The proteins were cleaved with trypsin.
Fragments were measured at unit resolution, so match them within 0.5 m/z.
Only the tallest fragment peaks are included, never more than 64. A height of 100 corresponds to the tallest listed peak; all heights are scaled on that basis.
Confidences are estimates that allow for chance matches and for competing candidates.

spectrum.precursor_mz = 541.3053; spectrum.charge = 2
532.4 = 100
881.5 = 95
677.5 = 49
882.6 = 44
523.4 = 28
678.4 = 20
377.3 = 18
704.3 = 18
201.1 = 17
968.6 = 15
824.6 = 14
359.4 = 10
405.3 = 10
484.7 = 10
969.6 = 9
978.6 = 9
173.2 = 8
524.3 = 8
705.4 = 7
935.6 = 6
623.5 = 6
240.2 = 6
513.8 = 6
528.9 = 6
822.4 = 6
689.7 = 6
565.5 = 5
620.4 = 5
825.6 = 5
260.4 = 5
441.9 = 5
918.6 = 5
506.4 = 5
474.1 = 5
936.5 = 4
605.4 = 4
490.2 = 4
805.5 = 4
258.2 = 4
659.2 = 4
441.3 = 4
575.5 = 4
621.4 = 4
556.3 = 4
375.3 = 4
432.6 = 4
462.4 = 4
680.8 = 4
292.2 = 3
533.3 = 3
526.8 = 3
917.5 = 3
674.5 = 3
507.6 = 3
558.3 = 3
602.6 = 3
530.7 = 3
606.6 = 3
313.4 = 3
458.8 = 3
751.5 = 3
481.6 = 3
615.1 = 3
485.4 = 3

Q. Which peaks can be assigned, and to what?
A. 532.4: p-H2O++, 881.5: y8, 677.5: y6, 882.6: y8 M+1, 678.4: y6 M+1, 377.3: a4, 201.1: b2, 968.6: y9, 824.6: y7, 359.4: y3, 405.3: b4, 484.7: y9++, 969.6: y9 M+1, 173.2: a2, 935.6: b9, 240.2: b3-H2O, 620.4: y5, 825.6: y7 M+1, 260.4: y2, 918.6: b9-NH3, 506.4: y4, 936.5: b9 M+1, 805.5: b8-NH3, 258.2: b3, 441.3: y8++, 462.4: b5, 917.5: b9-H2O, 558.3: b6-H2O

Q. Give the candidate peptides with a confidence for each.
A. LSGFGNFVIK
Confidence: 99%
Next best: none in contention

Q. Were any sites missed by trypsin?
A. None.

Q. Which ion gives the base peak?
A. What appears at m/z 532.4 is p-H2O++, namely the whole peptide after loss of water.